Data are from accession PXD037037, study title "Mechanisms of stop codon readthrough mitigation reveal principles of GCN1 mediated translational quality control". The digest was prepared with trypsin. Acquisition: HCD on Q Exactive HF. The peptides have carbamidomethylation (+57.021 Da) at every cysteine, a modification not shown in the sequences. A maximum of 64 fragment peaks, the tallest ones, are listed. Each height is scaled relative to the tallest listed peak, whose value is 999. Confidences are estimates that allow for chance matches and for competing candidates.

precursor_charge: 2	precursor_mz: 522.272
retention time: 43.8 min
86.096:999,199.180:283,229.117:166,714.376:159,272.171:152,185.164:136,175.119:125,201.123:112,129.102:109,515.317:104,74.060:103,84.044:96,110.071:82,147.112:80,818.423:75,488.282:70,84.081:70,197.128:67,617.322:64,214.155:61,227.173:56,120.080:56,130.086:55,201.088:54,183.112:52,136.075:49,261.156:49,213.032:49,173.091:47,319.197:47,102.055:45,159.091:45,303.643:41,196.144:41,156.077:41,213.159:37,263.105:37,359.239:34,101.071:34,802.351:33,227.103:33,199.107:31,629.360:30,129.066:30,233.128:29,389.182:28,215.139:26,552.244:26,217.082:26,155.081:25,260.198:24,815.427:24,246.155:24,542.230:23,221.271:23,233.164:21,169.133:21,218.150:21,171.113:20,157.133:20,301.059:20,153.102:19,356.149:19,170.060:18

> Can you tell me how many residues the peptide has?
Length: 9 residues.

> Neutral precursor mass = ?
(m/z − 1.00728) × 2 = 1042.529 Da.

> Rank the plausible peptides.
* LDTPEEIAR (0.99)

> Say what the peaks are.
- imm. L/I, 86.096
- b2+, 229.117
- y6+, 714.376
- y1+, 175.119
- a2+, 201.123
- imm. T, 74.060
- imm. E-H2O, 84.044
- y4+, 488.282
- y5+, 617.322
- imm. E, 102.055
- y3+, 359.239
- y7+, 815.427
- y2+, 246.155

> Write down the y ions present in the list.
y1, y2, y3, y4, y5, y6 and y7.

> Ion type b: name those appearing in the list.
b2.

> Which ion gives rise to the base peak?
m/z 86.096 corresponds to imm. L/I, i.e. the immonium ion of leucine or isoleucine.